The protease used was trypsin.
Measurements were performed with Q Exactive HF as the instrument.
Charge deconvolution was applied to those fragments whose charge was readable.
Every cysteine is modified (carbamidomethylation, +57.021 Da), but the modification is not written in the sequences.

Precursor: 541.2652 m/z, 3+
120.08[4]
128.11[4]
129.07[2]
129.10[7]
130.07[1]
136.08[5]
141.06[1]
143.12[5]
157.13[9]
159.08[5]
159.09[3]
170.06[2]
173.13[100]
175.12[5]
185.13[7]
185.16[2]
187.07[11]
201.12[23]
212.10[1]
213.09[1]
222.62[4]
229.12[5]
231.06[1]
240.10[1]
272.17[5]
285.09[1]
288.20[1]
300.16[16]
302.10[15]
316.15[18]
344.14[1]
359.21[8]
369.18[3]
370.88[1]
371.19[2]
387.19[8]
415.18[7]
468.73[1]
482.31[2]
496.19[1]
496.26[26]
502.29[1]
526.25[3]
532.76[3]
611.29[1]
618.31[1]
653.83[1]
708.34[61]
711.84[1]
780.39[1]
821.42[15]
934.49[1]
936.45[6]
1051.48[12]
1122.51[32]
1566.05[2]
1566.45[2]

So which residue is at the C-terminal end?
The residue is arginine (R).

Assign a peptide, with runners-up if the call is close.
SLDAIADDLPDHSPR
Probability: 99%
Competing matches: none

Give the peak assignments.
a2 173.13 | y6 708.34 | y10 1122.51 | y4 496.26 | b2 201.12 | b3 316.15 | LDA internal 300.16 | y7 821.42 | ADD internal 302.10 | y9 1051.48 | DA internal 187.07 | AI-CO internal 157.13 | y3 359.21 | b4 387.19 | IADD internal 415.18 | AI internal 185.13 | y8 936.45 | DA-CO internal 159.08 | y2 272.17 | y1 175.12 | LD internal 229.12 | y9++ 526.25 | b4-H2O 369.18 | DAIA internal 371.19 | DDL internal 344.14 | y12++ 653.83 | y11++ 618.31 | y5 611.29 | y8++ 468.73 | DD internal 231.06 | PD internal 213.09

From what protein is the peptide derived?
ADF-H domain-containing protein (BJF96_g3512, A0AA44WKR3), residues 56 to 70; number of other genes with the same peptide: 1.

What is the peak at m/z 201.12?
Peak at m/z 201.12, assigned b2: the first 2 residues (SL), charge 1+.